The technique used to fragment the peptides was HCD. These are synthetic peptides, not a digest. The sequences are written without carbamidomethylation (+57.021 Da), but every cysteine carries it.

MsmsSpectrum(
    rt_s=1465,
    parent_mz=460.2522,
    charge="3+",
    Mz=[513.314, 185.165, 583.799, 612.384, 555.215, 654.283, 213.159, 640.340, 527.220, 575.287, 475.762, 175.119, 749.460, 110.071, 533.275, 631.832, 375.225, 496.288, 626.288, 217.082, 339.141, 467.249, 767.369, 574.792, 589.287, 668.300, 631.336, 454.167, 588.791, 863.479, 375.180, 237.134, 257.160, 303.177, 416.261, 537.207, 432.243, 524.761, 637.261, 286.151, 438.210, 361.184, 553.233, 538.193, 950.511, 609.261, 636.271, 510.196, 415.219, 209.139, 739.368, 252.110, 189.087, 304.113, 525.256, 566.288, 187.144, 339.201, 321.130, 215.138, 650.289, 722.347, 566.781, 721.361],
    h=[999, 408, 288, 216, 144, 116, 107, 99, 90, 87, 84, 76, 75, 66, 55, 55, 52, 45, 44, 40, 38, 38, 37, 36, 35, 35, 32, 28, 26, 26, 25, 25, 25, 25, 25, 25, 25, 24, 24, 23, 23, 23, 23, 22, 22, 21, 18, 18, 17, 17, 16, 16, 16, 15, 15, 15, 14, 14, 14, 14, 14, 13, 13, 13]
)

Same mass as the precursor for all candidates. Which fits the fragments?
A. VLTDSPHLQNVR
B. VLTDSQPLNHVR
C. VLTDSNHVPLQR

C

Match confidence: confident, 99%
Fragment matches:
immonium H: 110.071
y1+: 175.119
a2+: 185.165
internal LT-CO: 187.144
internal TD-CO: 189.087
internal HV-CO: 209.139
b2+: 213.159
internal LT: 215.138
internal TD: 217.082
internal HV: 237.134
internal NH: 252.110
y4++: 257.160
y2-NH3+: 286.151
y2+: 303.177
internal TDS: 304.113
internal SNH-H2O: 321.130
internal SNH: 339.141
internal PLQ: 339.201
b7-H2O++: 375.180
y6++: 375.225
y3+: 416.261
y7++: 432.243
internal SNHV: 438.210
internal DSNH: 454.167
y8-NH3++: 467.249
y8++: 475.762
y4-NH3+: 496.288
y4+: 513.314
y9-NH3++: 524.761
y9++: 533.275
y10-H2O++: 574.792
y10-NH3++: 575.287
y10++: 583.799
y5+: 612.384
y11-H2O++: 631.336
y11-NH3++: 631.832
y11++: 640.340
a7+: 739.368
b7+: 767.369
y7+: 863.479
y8+: 950.511